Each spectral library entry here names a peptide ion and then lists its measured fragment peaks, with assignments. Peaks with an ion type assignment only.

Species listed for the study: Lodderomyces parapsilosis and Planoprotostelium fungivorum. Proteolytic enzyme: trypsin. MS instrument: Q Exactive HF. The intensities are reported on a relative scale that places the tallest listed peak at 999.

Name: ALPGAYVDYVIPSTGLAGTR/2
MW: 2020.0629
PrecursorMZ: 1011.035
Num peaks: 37
127.087 49 PG-CO internal
136.076 118 Y immonium
155.082 300 PG internal
157.134 49 a2
175.119 80 y1
226.119 693 PGA internal
235.108 40 AY internal
235.143 30 YV-CO internal
263.139 40 YV internal
279.098 31 DY internal
292.129 28 GAY internal
333.187 38 y3
334.175 28 AYV internal
378.165 114 YVD internal
382.247 41 a5
389.182 452 PGAY internal
404.226 44 y4
410.242 38 b5
456.244 36 PSTGL internal
488.252 224 PGAYV internal
527.280 35 PSTGLA internal
545.309 23 a6
573.301 42 b6
574.326 69 y6
603.277 253 PGAYVD internal
675.377 24 y7
762.412 38 y8
841.445 43 y9-H2O
842.434 76 y9-NH3
859.463 999 y9
972.546 380 y10
1071.614 230 y11
1234.676 248 y12
1349.710 286 y13
1448.778 146 y14
1611.836 60 y15
1612.832 67 y15 iso1
Estimated confidence: 99%

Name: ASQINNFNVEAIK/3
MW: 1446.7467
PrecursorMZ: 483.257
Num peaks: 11
120.081 999 F immonium
129.102 197 y1-H2O
130.087 102 y1-NH3
147.113 224 y1
159.077 111 b2
214.118 108 NV internal
260.197 145 y2
287.137 106 b3
414.200 125 NVEA internal
460.278 121 y4
673.393 135 y6
Estimated confidence: 99%